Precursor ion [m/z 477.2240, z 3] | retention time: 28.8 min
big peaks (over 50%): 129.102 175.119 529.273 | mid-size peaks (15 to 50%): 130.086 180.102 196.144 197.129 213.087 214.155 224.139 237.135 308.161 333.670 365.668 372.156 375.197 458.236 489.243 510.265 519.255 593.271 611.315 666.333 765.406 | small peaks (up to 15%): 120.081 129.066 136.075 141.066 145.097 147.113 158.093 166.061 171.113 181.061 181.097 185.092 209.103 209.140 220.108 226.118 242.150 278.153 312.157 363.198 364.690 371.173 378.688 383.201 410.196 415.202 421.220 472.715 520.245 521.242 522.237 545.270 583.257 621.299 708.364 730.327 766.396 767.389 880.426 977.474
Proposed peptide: QLM(ox)PDVHAM(ox)AER
ID confidence: confident
Alternative assignments: none in contention
Modified residues: oxidation on M3 and oxidation on M9
Calculated mass: 1428.6490 Da
Precursor error: +0.8 ppm
Intensity explained: 49%
Backbone bonds with an ion: 9 of 11
Source protein: Thioredoxin (trxA, Q73PQ3)
Organism: Treponema denticola
Measured neutral mass: 1428.650 Da
Residues the ladder does not order: Q1-L2, A10-E11
Assignments: y1 +R (175.119), y3 +AE (375.197), y4 +M(ox) (522.237), y5 +A (593.271), y6 +H (730.327), y6^2 (365.668), y7^2 +V (415.202), y8^2 +D (472.715), y9^2 +P (521.242), b2 +QL (242.150), y1-NH3 (158.093), y4-CH4SO (458.236), y5-CH4SO (529.273), y6-CH4SO (666.333), y6-CH4SO^2 (333.670), y7-CH4SO^2 (383.201), y8-CH4SO (880.426), y9-CH4SO (977.474), y9-CH4SO^2 (489.243), b2-H2O (224.139), b3-H2O (371.173), b3-NH3 (372.156), b5-H2O (583.257), b7-H2O^2 (410.196), a2 (214.155), PDV internal (312.157)

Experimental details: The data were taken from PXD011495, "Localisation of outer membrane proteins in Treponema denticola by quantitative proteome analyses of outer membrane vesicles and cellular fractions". Sample: Treponema denticola ATCC 35405. Sample details: strain: ATCC 35405. Peptides were produced with trypsin as the protease. Run on Q Exactive.